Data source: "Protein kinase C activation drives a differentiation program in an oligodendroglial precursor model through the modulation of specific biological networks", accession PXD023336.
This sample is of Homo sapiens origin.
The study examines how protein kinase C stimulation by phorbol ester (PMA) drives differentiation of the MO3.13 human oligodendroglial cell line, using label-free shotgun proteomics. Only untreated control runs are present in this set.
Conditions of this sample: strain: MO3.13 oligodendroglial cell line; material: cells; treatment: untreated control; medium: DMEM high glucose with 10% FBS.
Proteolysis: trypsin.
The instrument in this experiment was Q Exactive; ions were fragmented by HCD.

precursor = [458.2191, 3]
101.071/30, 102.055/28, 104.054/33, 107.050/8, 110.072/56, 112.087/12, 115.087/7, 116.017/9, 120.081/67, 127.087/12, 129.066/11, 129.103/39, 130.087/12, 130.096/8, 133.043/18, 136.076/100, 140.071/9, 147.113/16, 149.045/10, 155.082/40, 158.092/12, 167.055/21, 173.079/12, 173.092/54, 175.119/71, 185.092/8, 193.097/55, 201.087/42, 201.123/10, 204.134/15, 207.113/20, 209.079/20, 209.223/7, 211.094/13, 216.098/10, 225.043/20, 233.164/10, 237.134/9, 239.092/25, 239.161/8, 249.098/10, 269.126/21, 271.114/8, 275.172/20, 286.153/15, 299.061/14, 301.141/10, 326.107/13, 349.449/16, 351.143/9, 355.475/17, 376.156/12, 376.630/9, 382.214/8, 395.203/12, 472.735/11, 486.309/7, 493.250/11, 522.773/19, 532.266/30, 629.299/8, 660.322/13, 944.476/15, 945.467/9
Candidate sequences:
1. AEMPGNLQHYGR (prob. 99%)
Theoretical neutral mass: 1371.6354 Da | Mass error: +0.1 ppm | Explained intensity: 43% | Cleavages seen: 6 of 11 | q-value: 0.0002
Assigned peaks:
101.071 imm Q
102.055 imm E
104.054 imm M
110.072 imm H
112.087 imm R-NH3
136.076 imm Y
158.092 y1-NH3
173.092 a2
175.119 y1
201.087 b2
269.126 internal PGN
395.203 y3
472.735 y8++
493.250 internal NLQH
532.266 y4
660.322 y5
944.476 y8